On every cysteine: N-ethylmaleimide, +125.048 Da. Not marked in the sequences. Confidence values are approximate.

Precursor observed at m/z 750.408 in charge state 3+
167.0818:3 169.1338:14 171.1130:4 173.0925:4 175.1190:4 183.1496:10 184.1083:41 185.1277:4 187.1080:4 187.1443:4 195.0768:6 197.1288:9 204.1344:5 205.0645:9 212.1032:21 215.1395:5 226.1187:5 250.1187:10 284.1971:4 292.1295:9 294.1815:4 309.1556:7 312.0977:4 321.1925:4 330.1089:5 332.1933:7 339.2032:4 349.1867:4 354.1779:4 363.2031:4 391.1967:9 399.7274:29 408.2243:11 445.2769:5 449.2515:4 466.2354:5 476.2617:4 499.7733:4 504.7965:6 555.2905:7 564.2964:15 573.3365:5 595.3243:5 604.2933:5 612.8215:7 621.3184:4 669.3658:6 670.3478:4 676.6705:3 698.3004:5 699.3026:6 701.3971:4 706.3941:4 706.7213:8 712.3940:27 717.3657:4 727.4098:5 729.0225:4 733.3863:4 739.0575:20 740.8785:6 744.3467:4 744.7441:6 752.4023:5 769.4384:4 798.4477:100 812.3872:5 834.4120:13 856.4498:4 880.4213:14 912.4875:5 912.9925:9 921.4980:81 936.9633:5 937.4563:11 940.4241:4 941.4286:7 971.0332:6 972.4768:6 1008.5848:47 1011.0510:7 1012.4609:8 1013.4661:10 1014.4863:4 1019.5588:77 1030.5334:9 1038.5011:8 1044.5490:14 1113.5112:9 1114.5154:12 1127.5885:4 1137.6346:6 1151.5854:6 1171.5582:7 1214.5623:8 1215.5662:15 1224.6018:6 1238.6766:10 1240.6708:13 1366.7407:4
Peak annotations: internal PV-CO = 169.13, a_2 = 184.11, y_2-NH3 = 187.11, b_2-NH3 = 195.08, internal PV = 197.13, y_2 = 204.13, b_2 = 212.10, internal PQ = 226.12, b_3-NH3 = 292.13, internal PPV = 294.18, b_3 = 309.16, y_3 = 332.19, internal PQL = 339.20, internal PQQ = 354.18, b_4-NH3 = 391.20, y_7++ = 399.73, b_4 = 408.22, y_4 = 445.28, internal PQLH = 476.26, y_9++ = 504.80, y_5 = 573.34, internal PQQLQ = 595.32, b_11++ = 621.32, y_6 = 701.40, y_19+++ = 712.39, y_13++ = 752.40, y_7 = 798.45, y_16-H2O++ = 912.49, y_16-NH3++ = 912.99, y_16++ = 921.50, y_17++ = 971.03, y_9 = 1008.58, y_18-NH3++ = 1011.05, y_18++ = 1019.56, y_10 = 1137.63, b_11-NH3 = 1224.60, y_11 = 1238.68, y_12 = 1366.74
Call: NPPVPQLHQTQ[Deamidated]PIPQQLQGK [high]
Monoisotopic mass: 2248.1964 Da
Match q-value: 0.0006
Source protein: Polyadenylate-binding protein (pAbp, P21187)
Location: 531-550
Measured neutral mass: 2248.202 Da

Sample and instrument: The specimen is from Drosophila melanogaster. Experimental condition: strain: S2R+; material: cells; silac mix: Hakai knockdown (heavy) vs lacZ control knockdown (light), forward. The enzyme used for digestion was trypsin. Spectra were acquired by HCD fragmentation; the instrument was Q Exactive Plus.